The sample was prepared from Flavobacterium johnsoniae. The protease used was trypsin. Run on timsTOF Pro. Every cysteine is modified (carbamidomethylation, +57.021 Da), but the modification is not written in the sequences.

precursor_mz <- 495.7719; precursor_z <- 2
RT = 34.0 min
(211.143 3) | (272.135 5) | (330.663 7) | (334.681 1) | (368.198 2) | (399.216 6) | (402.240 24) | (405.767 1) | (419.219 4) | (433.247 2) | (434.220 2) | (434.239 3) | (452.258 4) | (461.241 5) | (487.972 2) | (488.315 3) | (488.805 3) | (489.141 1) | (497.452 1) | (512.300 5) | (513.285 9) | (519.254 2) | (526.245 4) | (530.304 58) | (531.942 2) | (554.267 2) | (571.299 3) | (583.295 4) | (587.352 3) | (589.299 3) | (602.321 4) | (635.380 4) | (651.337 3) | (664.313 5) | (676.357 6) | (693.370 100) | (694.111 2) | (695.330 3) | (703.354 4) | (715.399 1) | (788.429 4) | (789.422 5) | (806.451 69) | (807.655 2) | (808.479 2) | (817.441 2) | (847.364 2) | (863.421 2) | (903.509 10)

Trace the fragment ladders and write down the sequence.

Taking the precursor at m/z 495.7719 with its charge of 2+, we get a neutral mass of 989.529 Da.

y ions: C-terminus first, starting mass water plus a proton (19.018):
y ion 530.304: +511.286 = a gap of unknown composition
y ion 693.370: +163.066 = Y
y ion 806.451: +113.081 = L/I
y ion 903.509: +97.058 = P
Taking the last y ion from MH+ leaves 87.03 = S

b ladder, read from the N-terminal end, beginning with a proton (1.007):
b ion 461.241: +460.234 = a gap of unknown composition
b ion 589.299: +128.058 = Q
Delta mass, final b ion to full peptide (MH+ minus water): 383.23 = a gap of unknown composition

These singly charged ions give only part of the sequence: SPLYQ[gap 383.23]. Mass does not tell L from I, so L stands for either.

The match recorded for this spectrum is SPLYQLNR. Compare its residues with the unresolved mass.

383.23: LNR, 383.228 by calculation
Total: 989.529 Da calculated, 989.529 Da from the precursor.

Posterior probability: 99%
Peak annotations: 530.304 is y4; 693.370 is y5; 806.451 is y6; 903.509 is y7; 452.258 is y7^2; 461.241 is b4; 589.299 is b5; 272.135 is y2-17; 513.285 is y4-17; 789.422 is y6-17; 433.247 is a4; 211.143 is internal-PL; 519.254 is internal-YQLN